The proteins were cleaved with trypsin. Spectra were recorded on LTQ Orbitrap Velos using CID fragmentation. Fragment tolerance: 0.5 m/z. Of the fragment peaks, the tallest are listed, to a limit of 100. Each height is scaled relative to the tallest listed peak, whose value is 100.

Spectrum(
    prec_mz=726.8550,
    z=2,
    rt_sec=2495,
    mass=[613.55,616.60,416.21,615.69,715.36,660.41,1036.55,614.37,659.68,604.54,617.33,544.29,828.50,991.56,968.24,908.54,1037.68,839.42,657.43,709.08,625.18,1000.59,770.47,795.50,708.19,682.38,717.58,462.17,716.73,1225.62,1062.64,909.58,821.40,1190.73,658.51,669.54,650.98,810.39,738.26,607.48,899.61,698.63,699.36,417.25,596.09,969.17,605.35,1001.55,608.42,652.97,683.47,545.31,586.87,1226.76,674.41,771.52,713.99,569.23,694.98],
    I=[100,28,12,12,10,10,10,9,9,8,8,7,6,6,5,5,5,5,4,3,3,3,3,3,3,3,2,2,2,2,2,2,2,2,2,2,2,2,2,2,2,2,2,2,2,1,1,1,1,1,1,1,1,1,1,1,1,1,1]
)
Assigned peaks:
b4	462.17
y5	614.37
b5	625.18
y11-H2O++	660.41
y6	715.36
y7	828.50
b7	839.42
y8	991.56
y9	1062.64
Match: DM[+15.9949]QAYLTPEQLK - 99%
PTMs: oxidation on M2
Theoretical neutral mass: 1451.6966 Da
Share of listed intensity explained: 16%
Bonds covered: 5 of 11
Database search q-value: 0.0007
Residues whose order the peaks leave open: D1-Q3, P8-K12